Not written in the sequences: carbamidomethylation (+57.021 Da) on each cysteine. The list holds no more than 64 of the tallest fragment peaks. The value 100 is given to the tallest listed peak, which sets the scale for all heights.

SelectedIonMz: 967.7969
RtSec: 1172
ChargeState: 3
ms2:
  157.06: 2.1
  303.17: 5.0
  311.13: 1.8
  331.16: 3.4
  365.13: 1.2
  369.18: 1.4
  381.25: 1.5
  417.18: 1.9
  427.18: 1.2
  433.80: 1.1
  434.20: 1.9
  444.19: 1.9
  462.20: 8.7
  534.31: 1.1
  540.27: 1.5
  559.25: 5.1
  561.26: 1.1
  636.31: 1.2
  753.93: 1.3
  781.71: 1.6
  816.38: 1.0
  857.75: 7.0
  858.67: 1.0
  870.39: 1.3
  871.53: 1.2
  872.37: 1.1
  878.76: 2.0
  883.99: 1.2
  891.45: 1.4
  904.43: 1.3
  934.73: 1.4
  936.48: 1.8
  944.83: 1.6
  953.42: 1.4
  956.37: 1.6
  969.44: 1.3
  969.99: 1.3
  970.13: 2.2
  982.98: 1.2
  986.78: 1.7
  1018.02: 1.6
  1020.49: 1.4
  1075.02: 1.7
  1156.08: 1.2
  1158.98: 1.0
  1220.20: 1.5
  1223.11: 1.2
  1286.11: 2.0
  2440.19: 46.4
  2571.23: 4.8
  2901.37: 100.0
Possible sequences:
#1 SSGVMPPPADLYCAGKPPVNWYGNAPR (60%)
Precursor neutral mass: 2900.369 Da
Explained peaks: a4 (303.17), b4 (331.16), a5 (434.20), b5-H2O (444.19), b5 (462.20), b6 (559.25), b16^2+ (816.38), b18-H2O^2+ (904.43), y19^2+ (1075.02), y23^2+ (1286.11), y22 (2440.19), y23 (2571.23), parent (2901.37)

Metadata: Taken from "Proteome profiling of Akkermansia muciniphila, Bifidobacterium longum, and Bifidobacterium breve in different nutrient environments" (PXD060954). Source species: Akkermansia muciniphila ATCC BAA-835. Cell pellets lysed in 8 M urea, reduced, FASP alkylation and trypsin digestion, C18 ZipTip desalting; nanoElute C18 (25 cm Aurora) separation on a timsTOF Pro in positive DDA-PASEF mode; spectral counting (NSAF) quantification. Sample details: strain: ATCC BAA-835; treatment: monoculture; medium: BHI base medium; material: cell pellet; time: 24 h. Digest: trypsin. Instrument | timsTOF Pro.